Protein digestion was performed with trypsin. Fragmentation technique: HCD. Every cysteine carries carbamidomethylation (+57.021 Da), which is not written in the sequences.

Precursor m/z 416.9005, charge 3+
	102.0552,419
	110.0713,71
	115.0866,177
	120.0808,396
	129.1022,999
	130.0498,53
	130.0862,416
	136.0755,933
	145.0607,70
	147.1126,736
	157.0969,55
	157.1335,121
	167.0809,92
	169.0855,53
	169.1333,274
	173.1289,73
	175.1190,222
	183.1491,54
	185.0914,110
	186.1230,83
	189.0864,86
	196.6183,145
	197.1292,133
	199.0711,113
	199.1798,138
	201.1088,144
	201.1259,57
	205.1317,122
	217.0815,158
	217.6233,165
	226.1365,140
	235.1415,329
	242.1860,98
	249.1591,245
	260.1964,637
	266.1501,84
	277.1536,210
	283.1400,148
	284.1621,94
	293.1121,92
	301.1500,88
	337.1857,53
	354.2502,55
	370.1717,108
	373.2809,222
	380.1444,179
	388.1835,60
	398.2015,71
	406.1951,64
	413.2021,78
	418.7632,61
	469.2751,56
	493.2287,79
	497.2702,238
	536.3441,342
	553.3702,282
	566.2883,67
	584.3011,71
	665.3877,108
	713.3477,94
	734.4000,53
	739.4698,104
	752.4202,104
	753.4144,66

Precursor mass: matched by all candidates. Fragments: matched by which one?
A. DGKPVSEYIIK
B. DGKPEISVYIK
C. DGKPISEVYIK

A, that is, DGKPVSEYIIK.

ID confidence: firm, 99%
Peak labels:
147.11: y1 +K
260.20: y2 +I
373.28: y3 +I
536.34: y4 +Y
665.39: y5 +E
752.42: y6 +S
301.15: b3 +DGK
398.20: b4 +P
497.27: b5 +V
584.30: b6 +S
713.35: b7 +E
129.10: y1-H2O
130.09: y1-NH3
242.19: y2-H2O
734.40: y6-H2O
283.14: b3-H2O
566.29: b6-H2O
145.06: a2
469.28: a5
266.15: internal-PVS-H2O
284.16: internal-PVS
380.14: internal-SEY
388.18: internal-EYI-H2O
406.20: internal-EYI
413.20: internal-PVSE
493.23: internal-SEYI
102.06: immonium E
136.08: immonium Y